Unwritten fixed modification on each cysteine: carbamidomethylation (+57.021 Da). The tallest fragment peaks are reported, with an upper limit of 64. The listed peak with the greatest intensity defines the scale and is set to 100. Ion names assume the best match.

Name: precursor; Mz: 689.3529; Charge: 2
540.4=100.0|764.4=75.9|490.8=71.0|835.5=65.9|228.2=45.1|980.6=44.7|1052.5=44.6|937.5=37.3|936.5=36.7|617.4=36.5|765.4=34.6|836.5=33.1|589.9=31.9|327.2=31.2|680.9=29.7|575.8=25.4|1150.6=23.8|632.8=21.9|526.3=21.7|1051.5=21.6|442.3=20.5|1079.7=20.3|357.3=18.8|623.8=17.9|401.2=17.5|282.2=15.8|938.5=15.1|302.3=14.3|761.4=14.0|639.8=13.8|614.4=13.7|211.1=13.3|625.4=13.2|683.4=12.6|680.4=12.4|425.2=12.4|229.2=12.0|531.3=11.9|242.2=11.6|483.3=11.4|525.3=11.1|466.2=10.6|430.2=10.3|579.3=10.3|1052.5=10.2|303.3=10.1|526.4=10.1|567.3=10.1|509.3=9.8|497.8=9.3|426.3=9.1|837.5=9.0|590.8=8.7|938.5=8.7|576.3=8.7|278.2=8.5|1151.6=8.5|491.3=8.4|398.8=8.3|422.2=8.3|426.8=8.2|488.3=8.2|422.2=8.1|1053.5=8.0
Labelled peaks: b2-NH3 211.1 | b2 228.2 | b3 327.2 | b4-NH3 425.2 | b4 442.3 | y4 488.3 | b5-H2O 525.3 | b5-NH3 526.3 | y10²⁺ 575.8 | b6 614.4 | y5 617.4 | y11²⁺ 632.8 | precursor-H2O²⁺ 680.4 | b7 761.4 | y6 764.4 | y6 iso1 765.4 | y7 835.5 | y7 iso1 836.5 | y8 936.5 | y9 1051.5 | y9 iso1 1052.5 | y10 1150.6 | y10 iso1 1151.6
Best match: INVDTAFEEIAR
Chance of being right: 0.99
Precursor mass error: -1.7 ppm
Explained intensity: 44%
Bonds covered: 8 of 11
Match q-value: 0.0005
Organism: Saccharomyces cerevisiae
Neutral mass: 1376.691 Da
Order not fixed by the main ion series: E9-R12

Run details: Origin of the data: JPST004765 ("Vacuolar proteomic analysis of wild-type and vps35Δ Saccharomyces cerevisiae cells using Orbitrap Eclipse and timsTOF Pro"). The sample was taken from Saccharomyces cerevisiae. The sample: strain: BY4741; material: isolated vacuoles; genotype: vps35 deletion; time: stationary phase. Protease: trypsin. The fragment scans are low resolution (about ±0.5 m/z).